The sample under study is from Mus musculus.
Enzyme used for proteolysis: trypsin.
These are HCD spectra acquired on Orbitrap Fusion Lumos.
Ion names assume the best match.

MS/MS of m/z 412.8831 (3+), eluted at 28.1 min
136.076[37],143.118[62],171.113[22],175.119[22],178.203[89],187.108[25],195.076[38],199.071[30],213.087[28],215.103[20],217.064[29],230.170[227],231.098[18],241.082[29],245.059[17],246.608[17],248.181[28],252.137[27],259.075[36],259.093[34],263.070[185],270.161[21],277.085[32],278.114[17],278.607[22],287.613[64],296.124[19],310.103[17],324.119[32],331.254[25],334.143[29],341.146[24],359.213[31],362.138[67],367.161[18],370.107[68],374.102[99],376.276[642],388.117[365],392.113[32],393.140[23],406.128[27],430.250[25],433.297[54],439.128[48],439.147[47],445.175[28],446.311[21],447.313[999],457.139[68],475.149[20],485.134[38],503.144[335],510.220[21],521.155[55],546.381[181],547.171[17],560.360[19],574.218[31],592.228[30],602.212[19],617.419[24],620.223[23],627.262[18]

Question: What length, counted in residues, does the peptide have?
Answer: 9 residues long.

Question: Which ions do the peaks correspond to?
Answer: 376.276 = y1 +K[+229.1629], 447.313 = y2 +A, 546.381 = y3 +V, 617.419 = y4 +A, 259.093 = b2 +EE, 406.128 = b3 +M[+15.9949], 521.155 = b4 +D, 620.223 = b5 +V, 241.082 = b2-18, 388.117 = b3-18, 503.144 = b4-18, 602.212 = b5-18, 627.262 = b6-64, 231.098 = a2, 592.228 = a5, 143.118 = internal-VA-28, 171.113 = internal-VA, 187.108 = internal-DV-28, 215.103 = internal-DV, 259.075 = internal-EM[+15.9949]-18, 263.070 = internal-M[+15.9949]D, 277.085 = internal-EM[+15.9949], 362.138 = internal-M[+15.9949]DV, 374.102 = internal-EM[+15.9949]D-18, 392.113 = internal-EM[+15.9949]D, 230.170 = cleaved tag

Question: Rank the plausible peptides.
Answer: EEM[+15.9949]DVAVAK[+229.1629]
ID confidence: confident

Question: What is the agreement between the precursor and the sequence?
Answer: Since the calculated m/z is 412.8830, the error works out to +0.3 ppm.

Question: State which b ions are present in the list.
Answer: b2, b3, b4 and b5.